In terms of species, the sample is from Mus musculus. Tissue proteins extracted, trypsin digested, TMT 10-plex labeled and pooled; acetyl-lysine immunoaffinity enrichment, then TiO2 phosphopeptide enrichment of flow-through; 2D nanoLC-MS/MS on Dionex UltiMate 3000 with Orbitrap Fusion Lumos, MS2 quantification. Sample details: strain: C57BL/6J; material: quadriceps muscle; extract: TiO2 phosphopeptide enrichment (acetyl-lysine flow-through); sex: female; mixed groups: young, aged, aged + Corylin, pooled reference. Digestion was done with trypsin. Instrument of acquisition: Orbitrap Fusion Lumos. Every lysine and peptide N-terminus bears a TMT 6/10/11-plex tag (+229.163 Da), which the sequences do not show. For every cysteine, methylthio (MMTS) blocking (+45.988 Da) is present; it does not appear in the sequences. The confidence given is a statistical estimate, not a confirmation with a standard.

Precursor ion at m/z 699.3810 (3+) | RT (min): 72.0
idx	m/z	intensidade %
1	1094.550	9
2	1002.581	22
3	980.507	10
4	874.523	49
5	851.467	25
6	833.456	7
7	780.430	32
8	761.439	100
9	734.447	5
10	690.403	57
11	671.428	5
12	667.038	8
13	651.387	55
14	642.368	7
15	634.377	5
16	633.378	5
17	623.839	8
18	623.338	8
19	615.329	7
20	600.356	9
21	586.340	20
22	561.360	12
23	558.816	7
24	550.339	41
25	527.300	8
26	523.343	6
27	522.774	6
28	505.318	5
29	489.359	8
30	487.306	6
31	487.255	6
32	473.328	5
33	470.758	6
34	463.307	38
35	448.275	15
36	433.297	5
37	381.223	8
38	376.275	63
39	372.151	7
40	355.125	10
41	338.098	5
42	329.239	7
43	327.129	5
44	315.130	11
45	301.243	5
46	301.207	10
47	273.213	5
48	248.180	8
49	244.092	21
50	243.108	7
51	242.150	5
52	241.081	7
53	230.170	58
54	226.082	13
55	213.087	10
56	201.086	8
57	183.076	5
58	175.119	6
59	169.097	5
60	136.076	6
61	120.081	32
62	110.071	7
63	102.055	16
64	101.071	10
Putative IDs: {"AFLEALQNQ(deam)AETSSK": "95%"}
Chemical formula: C86[13C]8H152N20[15N]2O31
Error: +0.4 ppm
Cleavages seen: 14 of 14
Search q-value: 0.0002
Measured neutral mass: 2095.121 Da
Identified fragments:
101.07  Imm-Q
102.06  Imm-E
120.08  Imm-F
183.08  EA-H2O internal
201.09  EA internal
230.17  tag ion
242.15  LQ internal
243.11  QN internal
244.09  NQ(deam) internal
273.21  a1
301.21  b1
315.13  NQ(deam)A internal
372.15  QNQ(deam) internal
376.28  y1
448.28  b2
463.31  y2
550.34  y3
561.36  b3
633.38  y4-H2O
651.39  y4
690.40  b4
761.44  b5
780.43  y5
833.46  y6-H2O
851.47  y6
874.52  b6
980.51  y7
1002.58  b7
1094.55  y8